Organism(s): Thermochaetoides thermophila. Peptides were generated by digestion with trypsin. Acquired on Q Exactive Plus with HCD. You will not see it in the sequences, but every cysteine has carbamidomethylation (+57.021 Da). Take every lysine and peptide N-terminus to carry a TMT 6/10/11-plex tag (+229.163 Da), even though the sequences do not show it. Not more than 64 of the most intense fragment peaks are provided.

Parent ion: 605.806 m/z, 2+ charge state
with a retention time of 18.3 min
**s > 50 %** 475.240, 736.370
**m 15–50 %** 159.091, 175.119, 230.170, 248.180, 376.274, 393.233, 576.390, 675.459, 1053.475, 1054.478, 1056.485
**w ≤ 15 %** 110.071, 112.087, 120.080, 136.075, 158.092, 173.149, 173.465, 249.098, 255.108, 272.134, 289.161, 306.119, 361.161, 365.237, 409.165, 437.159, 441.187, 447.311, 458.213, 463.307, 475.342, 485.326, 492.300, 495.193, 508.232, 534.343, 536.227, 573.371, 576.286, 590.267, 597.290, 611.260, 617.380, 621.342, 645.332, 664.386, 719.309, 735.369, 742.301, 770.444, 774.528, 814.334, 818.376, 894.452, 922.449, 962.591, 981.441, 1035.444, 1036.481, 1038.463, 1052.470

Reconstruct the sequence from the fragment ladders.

The precursor m/z of 605.806 at charge 2+ translates to a neutral mass of 1209.597 Da.

y ladder, read from the C-terminal end, beginning with water plus a proton (19.018):
y1 175.119: +156.101 = R
y2 289.161: +114.042 = N
y3 475.240: +186.079 = W
y4 590.267: +115.027 = D
y5 719.309: +129.042 = E
y6 818.376: +99.067 = V
Difference between MH+ and the last y ion: 392.23 = Y with the terminal +229.16

The b ladder begins at 1.007 (a proton) and is read from the N-terminus:
b1 393.233: +392.226 = Y with the terminal +229.16
b2 492.300: +99.067 = V
b3 621.342: +129.042 = E
b4 736.370: +115.028 = D
b5 922.449: +186.079 = W
How far from the last b ion to MH+ minus water? 270.15 = a gap that may be N + R (this step gives no order)

Peptide: YVEDWNR | calculated mass: 1209.598 Da.

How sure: almost certain
What each peak is:
736.370,b(4)
475.240,y(3)
230.170,whole tag
175.119,y(1)
159.091,immonium W
393.233,b(1)
621.342,b(3)
818.376,y(6)
922.449,b(5)
365.237,a(1)
590.267,y(4)
492.300,b(2)
597.290,prec-NH3(2+)
272.134,y(2)-NH3
719.309,y(5)
458.213,y(3)-NH3
136.075,immonium Y
112.087,immonium R-NH3
158.092,y(1)-NH3
894.452,a(5)
289.161,y(2)